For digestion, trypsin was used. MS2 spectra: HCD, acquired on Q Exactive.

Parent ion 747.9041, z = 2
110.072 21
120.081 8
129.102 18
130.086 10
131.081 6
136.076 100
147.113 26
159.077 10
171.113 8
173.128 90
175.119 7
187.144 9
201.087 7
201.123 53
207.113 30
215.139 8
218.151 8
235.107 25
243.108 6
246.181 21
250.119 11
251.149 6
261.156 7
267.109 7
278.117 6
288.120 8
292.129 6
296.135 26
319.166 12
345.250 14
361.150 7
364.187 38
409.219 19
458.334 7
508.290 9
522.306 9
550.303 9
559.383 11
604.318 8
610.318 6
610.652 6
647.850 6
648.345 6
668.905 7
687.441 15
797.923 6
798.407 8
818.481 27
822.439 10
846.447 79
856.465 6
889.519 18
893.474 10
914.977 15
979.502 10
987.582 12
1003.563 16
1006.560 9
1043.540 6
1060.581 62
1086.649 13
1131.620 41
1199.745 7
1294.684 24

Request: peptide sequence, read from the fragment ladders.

Converting the precursor at m/z 747.9041 (2+) to neutral mass gives 1493.794 Da.

We read the y series from the C-terminus, starting from water plus a proton (19.018):
y1 147.113: +128.095 = K
y2 246.181: +99.068 = V
y3 345.250: +99.069 = V
y4 458.334: +113.084 = L/I
y5 559.383: +101.049 = T
y6 687.441: +128.058 = Q
y7 818.481: +131.040 = M
y8 889.519: +71.038 = A
y9 1003.563: +114.044 = N
y10 1060.581: +57.018 = G
y11 1131.620: +71.039 = A
y12 1294.684: +163.064 = Y
The gap from the last y ion to the whole peptide (MH+) is 200.12, which corresponds to a mass that would fit L/I + S, or T + V

With a proton (1.007) as the starting point, the b ladder from the N-terminus reads:
b2 201.123: +200.116 = a mass that would fit L/I + S, or T + V
b3 364.187: +163.064 = Y

Combined: <200.116>YAGNAMQTLVVK. These steps give only the mass of each gap. L = Leu or Ile.

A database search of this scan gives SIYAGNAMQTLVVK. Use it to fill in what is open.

The gap of 200.116 is SI, calculated 200.116.
Calculated mass 1493.791 Da; observed 1493.794 Da.

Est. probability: 0.99
Peak labels: y1 +K (147.113); y2 +V (246.181); y3 +V (345.250); y4 +L (458.334); y5 +T (559.383); y6 +Q (687.441); y7 +M (818.481); y8 +A (889.519); y9 +N (1003.563); y10 +G (1060.581); y11 +A (1131.620); y12 +Y (1294.684); y12++ (647.850); b2 +SI (201.123); b3 +Y (364.187); y1-H2O (129.102); y1-NH3 (130.086); a2 (173.128); int TL-CO (187.144); int YA-CO (207.113); int TL (215.139); int YA (235.107); int AGN (243.108); int YAG (292.129); imm Y (136.076)
Probable co-eluting peptide: SAHLVSAGLATLLNK (2+), giving b2 (159.077); y2 (261.156); b3 (296.135); b4 (409.219); b5 (508.290); y10 (987.582); y11 (1086.649)